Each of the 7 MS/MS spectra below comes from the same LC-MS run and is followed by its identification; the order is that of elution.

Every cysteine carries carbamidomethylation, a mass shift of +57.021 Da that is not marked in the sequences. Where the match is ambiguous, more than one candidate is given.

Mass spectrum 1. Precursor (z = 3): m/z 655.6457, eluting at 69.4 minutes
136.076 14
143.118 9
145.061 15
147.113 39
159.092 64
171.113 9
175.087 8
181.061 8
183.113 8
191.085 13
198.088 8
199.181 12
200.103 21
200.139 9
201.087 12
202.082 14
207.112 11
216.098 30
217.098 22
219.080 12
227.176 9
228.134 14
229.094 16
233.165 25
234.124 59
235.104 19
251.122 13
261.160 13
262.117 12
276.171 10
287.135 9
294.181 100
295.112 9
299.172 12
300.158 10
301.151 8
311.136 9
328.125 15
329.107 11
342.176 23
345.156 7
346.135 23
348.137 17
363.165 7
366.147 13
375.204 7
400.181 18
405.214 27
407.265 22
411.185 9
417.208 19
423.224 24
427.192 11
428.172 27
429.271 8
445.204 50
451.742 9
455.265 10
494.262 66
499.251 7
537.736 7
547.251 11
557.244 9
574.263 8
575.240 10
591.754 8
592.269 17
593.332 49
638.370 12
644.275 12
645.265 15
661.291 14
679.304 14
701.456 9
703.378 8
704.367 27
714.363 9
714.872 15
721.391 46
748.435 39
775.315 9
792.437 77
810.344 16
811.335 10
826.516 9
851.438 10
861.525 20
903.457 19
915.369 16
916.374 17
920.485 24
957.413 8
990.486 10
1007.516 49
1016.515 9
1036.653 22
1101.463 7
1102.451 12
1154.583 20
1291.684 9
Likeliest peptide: SGSNVFSMFSQAQVAEFK picked at isotope +1
Certainty: confident
Chemical formula: C87H130N22O28S
Source protein: EF-hand domain-containing protein (PSYICH_LOCUS14767, A0A9P0D530)
Residues: 41-58
Species: Psylliodes chrysocephalus
Explained peaks: 143.118 = int(VA-CO), 145.061 = b2+, 147.113 = y1+, 171.113 = int(VA), 191.085 = int(SM-CO), 198.088 = int(SQ-H2O), 200.103 = int(QA), 200.139 = int(QV-CO), 201.087 = int(AE), 202.082 = int(SN), 216.098 = int(SQ), 219.080 = int(SM), 228.134 = int(QV), 276.171 = y2-H2O+, 287.135 = int(SQA), 294.181 = y2+, 299.172 = int(AQV), 301.151 = int(SNV), 328.125 = b4-H2O+, 329.107 = b4-NH3+, 345.156 = int(FSQ-H2O), 346.135 = b4+, 348.137 = int(FSM-H2O), 363.165 = int(FSQ), 366.147 = int(FSM), 405.214 = y3-H2O+, 417.208 = a5+, 423.224 = y3+, 427.192 = b5-H2O+, 445.204 = b5+, 451.742 = y8-H2O++, 494.262 = y4+, 574.263 = b6-H2O+, 575.240 = b6-NH3+, 592.269 = b6+, 593.332 = y5+, 661.291 = b7-H2O+, 679.304 = b7+, 703.378 = y6-H2O+, 704.367 = y6-NH3+, 721.391 = y6+, 810.344 = b8+, 903.457 = y8-NH3+, 920.485 = y8+, 957.413 = b9+, 990.486 = y9-NH3+, 1007.516 = y9+, 1154.583 = y10+

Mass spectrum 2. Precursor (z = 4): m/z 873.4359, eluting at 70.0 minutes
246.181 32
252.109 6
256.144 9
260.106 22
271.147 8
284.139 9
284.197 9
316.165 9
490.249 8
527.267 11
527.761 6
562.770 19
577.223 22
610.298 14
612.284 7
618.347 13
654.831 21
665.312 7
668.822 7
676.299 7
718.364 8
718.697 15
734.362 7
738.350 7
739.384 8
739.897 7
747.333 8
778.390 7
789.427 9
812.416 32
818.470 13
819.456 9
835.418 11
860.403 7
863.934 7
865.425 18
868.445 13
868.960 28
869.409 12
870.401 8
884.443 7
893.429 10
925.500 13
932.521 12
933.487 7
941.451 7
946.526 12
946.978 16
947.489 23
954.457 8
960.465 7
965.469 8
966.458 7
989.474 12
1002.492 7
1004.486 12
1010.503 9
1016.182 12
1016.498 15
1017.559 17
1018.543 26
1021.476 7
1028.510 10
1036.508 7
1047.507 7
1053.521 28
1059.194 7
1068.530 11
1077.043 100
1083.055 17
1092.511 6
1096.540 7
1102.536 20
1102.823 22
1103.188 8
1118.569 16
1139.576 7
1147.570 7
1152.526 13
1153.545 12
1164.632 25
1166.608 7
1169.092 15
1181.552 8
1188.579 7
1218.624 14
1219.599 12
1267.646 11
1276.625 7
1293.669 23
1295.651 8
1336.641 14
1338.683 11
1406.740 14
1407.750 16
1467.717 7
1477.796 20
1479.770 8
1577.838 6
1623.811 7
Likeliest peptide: AIMQSGTLHNPWPYSNDVALEFAQSIKEDVK picked at isotope +2
Certainty: confident
Chemical formula: C156H238N40O49S
Source protein: Carboxylesterase type B domain-containing protein (PSYICH_LOCUS13980, A0A9P0D7M9)
Residues: 239-269
Species: Psylliodes chrysocephalus
Explained peaks: 246.181 = y2+, 284.197 = int(VAL), 316.165 = b3+, 490.249 = y4+, 527.267 = b10++, 577.223 = int(PYSND), 618.347 = y5+, 668.822 = b12++, 676.299 = int(PYSNDV), 718.364 = y19+++, 718.697 = y19+++ iso1, 739.384 = y13++, 818.470 = y7+, 868.445 = parent-H2O++++, 946.526 = y8+, 946.978 = y17++, 1017.559 = y9+, 1028.510 = y18++, 1036.508 = b10-NH3+, 1053.521 = b10+, 1068.530 = y19-NH3++, 1077.043 = y19++, 1164.632 = y10+, 1218.624 = y21++, 1276.625 = y11-NH3+, 1293.669 = y11+, 1336.641 = b12+, 1406.740 = y12+, 1407.750 = y12+ iso1, 1477.796 = y13+

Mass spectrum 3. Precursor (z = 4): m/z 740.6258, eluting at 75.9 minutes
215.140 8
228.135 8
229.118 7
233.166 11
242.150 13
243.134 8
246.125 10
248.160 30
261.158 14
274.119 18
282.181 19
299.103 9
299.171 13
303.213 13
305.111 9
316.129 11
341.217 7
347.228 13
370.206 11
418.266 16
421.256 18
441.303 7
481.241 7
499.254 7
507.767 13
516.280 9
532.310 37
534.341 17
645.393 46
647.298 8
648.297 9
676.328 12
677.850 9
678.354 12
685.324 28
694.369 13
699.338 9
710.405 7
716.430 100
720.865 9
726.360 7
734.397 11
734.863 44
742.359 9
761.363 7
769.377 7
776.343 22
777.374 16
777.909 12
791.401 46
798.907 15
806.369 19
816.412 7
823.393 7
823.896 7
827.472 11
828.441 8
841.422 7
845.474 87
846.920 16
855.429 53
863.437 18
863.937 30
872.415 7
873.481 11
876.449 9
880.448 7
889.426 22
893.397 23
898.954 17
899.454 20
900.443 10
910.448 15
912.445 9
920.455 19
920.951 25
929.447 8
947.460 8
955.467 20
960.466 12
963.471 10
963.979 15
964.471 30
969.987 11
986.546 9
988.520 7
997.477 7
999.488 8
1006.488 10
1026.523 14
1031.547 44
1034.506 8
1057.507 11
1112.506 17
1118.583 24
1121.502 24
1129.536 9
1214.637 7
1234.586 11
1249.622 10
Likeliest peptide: GLIHLCTDSDKEVLQMSWEALNAVTK picked at isotope +1
Certainty: confident
Chemical formula: C128H208N34O42S2
Source protein: TOG domain-containing protein (PSYICH_LOCUS787, A0A9P0G645)
Residues: 1736-1761
Species: Psylliodes chrysocephalus
Explained peaks: 228.135 = int(LN), 229.118 = int(EV), 242.150 = int(LQ), 246.125 = int(SW-CO), 248.160 = y2+, 274.119 = int(SW), 299.171 = int(ALN), 316.129 = int(WE), 341.217 = int(VLQ), 347.228 = y3+, 370.206 = int(ALNA), 418.266 = y4+, 421.256 = b4+, 507.767 = y9-NH3++, 516.280 = y9++, 532.310 = y5+, 534.341 = b5+, 645.393 = y6+, 685.324 = b12++, 694.369 = b6+, 716.430 = y7+, 734.863 = b13++, 791.401 = b14++, 828.441 = y8-NH3+, 845.474 = y8+, 846.920 = b15-NH3++, 855.429 = b15++, 910.448 = b8+, 912.445 = b16-NH3++, 920.951 = b16++, 955.467 = b17-H2O++, 964.471 = b17++, 997.477 = b9+, 1031.547 = y9+, 1057.507 = b18++, 1112.506 = b10+, 1118.583 = y10+, 1249.622 = y11+

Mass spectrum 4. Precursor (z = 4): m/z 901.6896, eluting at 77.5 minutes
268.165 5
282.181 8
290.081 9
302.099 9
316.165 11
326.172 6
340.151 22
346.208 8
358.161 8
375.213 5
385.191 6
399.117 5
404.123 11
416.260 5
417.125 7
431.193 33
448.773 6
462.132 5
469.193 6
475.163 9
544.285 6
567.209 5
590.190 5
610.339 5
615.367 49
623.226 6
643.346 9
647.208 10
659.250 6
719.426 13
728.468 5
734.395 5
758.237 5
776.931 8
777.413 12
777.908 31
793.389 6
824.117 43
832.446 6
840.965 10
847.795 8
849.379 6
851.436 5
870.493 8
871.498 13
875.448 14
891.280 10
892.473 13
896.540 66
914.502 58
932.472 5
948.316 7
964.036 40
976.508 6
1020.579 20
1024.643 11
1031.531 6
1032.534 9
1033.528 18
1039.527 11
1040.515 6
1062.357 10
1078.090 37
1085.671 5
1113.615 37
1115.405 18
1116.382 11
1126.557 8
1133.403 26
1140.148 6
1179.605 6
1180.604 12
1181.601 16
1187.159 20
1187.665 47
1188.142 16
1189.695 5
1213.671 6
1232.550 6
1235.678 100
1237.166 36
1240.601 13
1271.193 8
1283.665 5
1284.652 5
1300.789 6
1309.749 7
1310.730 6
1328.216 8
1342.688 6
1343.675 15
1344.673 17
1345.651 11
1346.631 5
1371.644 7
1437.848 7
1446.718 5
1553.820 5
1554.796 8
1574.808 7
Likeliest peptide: ELDEGDCENAPFADLVFQDHIYKPAIPLMVR picked at isotope +1
Certainty: confident
Chemical formula: C161H244N40O50S2
Source protein: Uncharacterized protein (PSYICH_LOCUS9320, A0A9P0CUV9)
Residues: 42-72
Species: Psylliodes chrysocephalus
Explained peaks: 282.181 = int(PAI), 290.081 = int(CE), 302.099 = int(DEG), 316.165 = int(APF), 340.151 = b3-H2O+, 358.161 = b3+, 404.123 = int(CEN), 417.125 = int(DEGD), 431.193 = int(PFAD), 448.773 = y8++, 462.132 = int(EGDC), 469.193 = b4-H2O+, 475.163 = int(CENA), 615.367 = y5+, 643.346 = int(PFADLV), 659.250 = b6+, 719.426 = y12++, 776.931 = y13++, 824.117 = y21+++, 832.446 = y14-NH3++, 840.965 = y14++, 847.795 = y22+++, 896.540 = y8+, 914.502 = y15++, 948.316 = b8+, 964.036 = y16++, 1020.579 = y17++, 1024.643 = y9+, 1039.527 = y27+++, 1062.357 = b9+, 1078.090 = y18++, 1113.615 = y19++, 1115.405 = b10-H2O+, 1116.382 = b10-NH3+, 1133.403 = b10+, 1187.159 = y20++, 1187.665 = y20++ iso1, 1235.678 = y21++, 1271.193 = y22++, 1300.789 = y11+, 1328.216 = y23++, 1437.848 = y12+

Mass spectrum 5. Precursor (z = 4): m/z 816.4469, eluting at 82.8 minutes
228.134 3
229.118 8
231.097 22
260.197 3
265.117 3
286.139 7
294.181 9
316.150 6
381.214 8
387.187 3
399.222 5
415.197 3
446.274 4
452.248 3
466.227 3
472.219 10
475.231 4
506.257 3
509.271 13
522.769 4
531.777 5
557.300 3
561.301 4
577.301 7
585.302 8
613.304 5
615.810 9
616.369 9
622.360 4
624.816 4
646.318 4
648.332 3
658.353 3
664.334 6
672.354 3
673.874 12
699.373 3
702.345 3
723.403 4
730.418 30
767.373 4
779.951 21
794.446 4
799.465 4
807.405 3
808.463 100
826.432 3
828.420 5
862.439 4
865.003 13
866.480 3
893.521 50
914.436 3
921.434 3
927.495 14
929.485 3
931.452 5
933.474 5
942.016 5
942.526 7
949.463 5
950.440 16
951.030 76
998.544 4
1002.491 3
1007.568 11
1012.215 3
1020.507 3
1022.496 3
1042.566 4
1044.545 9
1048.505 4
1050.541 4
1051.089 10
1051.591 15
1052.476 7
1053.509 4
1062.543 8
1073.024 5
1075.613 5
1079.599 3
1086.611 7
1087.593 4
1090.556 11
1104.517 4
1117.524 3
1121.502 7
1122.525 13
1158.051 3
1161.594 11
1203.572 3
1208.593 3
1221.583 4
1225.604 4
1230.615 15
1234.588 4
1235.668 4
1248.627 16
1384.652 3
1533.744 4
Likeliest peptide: IDWGIKDVYASIDGLGVLDRPLAATIGASFK picked at isotope +1
Certainty: confident
Chemical formula: C150H237N37O44
Source protein: Uncharacterized protein (PSYICH_LOCUS2671, A0A9P0G995)
Residues: 164-194
Species: Psylliodes chrysocephalus
Explained peaks: 228.134 = int(GLG), 229.118 = b2+, 286.139 = int(IDG), 294.181 = y2+, 316.150 = int(SID), 381.214 = y3+, 387.187 = int(ASID), 399.222 = int(IDGL), 415.197 = b3+, 452.248 = y4+, 472.219 = b4+, 506.257 = int(KDVY), 509.271 = y5+, 585.302 = b5+, 615.810 = b11-H2O++, 616.369 = y12++, 622.360 = y6+, 624.816 = b11++, 672.354 = b12-H2O++, 673.874 = y13++, 723.403 = y7+, 730.418 = y14++, 767.373 = b14++, 779.951 = y15++, 794.446 = y8+, 799.465 = y16-H2O++, 808.463 = y16++, 828.420 = b7+, 865.003 = y17++, 893.521 = y18++, 927.495 = b8+, 942.016 = y19-H2O++, 942.526 = y19-H2O++ iso1, 951.030 = y19++, 1007.568 = y20++, 1042.566 = y21-NH3++, 1051.089 = y21++, 1051.591 = y21++ iso1, 1075.613 = y11+, 1086.611 = y22++, 1090.556 = b9+, 1161.594 = b10+, 1230.615 = b11-H2O+, 1248.627 = b11+, 1533.744 = b14+

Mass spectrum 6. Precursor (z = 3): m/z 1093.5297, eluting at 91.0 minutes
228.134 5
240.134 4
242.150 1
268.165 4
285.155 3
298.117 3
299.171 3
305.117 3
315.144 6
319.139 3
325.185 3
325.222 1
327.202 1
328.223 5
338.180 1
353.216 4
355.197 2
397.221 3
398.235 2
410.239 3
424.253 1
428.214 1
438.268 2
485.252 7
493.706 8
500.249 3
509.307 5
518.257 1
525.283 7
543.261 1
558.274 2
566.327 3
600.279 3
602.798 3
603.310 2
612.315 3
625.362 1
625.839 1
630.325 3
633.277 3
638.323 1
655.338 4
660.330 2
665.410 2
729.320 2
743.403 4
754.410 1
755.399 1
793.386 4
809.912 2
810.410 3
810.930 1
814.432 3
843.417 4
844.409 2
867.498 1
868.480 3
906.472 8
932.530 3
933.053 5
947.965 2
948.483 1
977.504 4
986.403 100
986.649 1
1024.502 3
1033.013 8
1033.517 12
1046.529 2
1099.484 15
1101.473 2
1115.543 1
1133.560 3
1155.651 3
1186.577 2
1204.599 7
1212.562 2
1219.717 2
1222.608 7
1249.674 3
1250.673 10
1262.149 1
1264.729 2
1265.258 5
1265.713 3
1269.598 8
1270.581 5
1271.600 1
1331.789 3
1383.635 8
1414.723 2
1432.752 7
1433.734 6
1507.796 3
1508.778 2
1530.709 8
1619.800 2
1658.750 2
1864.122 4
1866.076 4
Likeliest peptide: YPASVFGAIASSAPIWQFNGLIPCEDFYR picked at isotope +2
Certainty: fairly confident
Chemical formula: C154H218N36O42S
Source protein: Lysosomal Pro-X carboxypeptidase (PSYICH_LOCUS5281, A0A9P0CR01)
Residues: 170-198
Species: Psylliodes chrysocephalus
Explained peaks: 242.150 = int(GAI), 285.155 = int(NGL), 315.144 = int(WQ), 319.139 = int(FNG), 338.180 = y2+, 355.197 = int(PASV), 397.221 = int(PIW), 485.252 = y3+, 493.706 = y7++, 500.249 = b5-H2O+, 518.257 = b5+, 525.283 = int(PIWQ), 600.279 = y4+, 729.320 = y5+, 793.386 = b8+, 906.472 = b9+, 977.504 = b10+, 986.403 = y7+, 1046.529 = b11-H2O+, 1099.484 = y8+, 1133.560 = b12-H2O+, 1204.599 = b13-H2O+, 1212.562 = y9+, 1222.608 = b13+, 1269.598 = y10+, 1383.635 = y11+, 1414.723 = b15-H2O+, 1432.752 = b15+, 1530.709 = y12+, 1658.750 = y13+

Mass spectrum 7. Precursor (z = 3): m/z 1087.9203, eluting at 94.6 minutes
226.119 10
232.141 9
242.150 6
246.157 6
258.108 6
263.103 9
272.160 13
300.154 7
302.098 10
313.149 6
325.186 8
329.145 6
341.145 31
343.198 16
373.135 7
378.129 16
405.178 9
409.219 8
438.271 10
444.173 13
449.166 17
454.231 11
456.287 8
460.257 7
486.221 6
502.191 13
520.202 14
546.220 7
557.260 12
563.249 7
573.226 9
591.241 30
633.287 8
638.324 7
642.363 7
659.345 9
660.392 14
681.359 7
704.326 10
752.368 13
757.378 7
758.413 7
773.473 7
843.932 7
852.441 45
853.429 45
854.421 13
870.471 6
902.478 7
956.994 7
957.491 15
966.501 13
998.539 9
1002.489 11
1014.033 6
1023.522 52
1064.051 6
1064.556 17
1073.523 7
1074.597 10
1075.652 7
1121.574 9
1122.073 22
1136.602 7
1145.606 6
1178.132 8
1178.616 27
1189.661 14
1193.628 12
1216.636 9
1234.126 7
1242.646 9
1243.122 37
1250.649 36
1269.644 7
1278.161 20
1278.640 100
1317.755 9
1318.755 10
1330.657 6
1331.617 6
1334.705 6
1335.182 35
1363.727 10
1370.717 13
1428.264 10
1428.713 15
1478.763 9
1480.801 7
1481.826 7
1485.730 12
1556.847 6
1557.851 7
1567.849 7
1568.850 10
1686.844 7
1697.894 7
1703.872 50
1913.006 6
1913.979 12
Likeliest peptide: SLAALWDLGAFALQVPQDLGGLGLTNTQYAR picked at isotope +2
Certainty: fairly confident
Chemical formula: C148H231N39O44
Source protein: Very long-chain specific acyl-CoA dehydrogenase, mitochondrial (PSYICH_LOCUS4411, A0A9P0CMP5)
Residues: 109-139
Species: Psylliodes chrysocephalus
Explained peaks: 242.150 = int(LGA), 246.157 = y2+, 272.160 = b3+, 325.186 = b4-H2O+, 341.145 = int(PQD), 343.198 = b4+, 409.219 = y3+, 438.271 = b5-H2O+, 454.231 = int(PQDL), 456.287 = b5+, 460.257 = int(FALQ), 638.324 = y5+, 642.363 = b6+, 752.368 = y6+, 757.378 = b7+, 843.932 = y16-NH3++, 852.441 = y16++, 853.429 = y7+, 870.471 = b8+, 956.994 = y18-H2O++, 957.491 = y18-NH3++, 966.501 = y8+, 998.539 = b10+, 1014.033 = y19-NH3++, 1023.522 = y9+, 1136.602 = y10+, 1145.606 = b11+, 1193.628 = y11+, 1216.636 = b12+, 1250.649 = y12+, 1363.727 = y13+, 1478.763 = y14+, 1556.847 = b15+, 1557.851 = b15+ iso1, 1686.844 = y16-NH3+, 1703.872 = y16+, 1913.006 = y18-H2O+, 1913.979 = y18-NH3+

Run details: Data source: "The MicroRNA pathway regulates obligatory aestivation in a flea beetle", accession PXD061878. This one is from Psylliodes chrysocephalus. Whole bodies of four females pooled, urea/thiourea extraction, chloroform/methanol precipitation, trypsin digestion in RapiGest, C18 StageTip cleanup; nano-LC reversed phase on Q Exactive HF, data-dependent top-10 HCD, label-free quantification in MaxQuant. Recorded for this sample: material: whole body, adult females (pool of 4). Proteolysis was carried out with trypsin. Note that fragmentation was by HCD.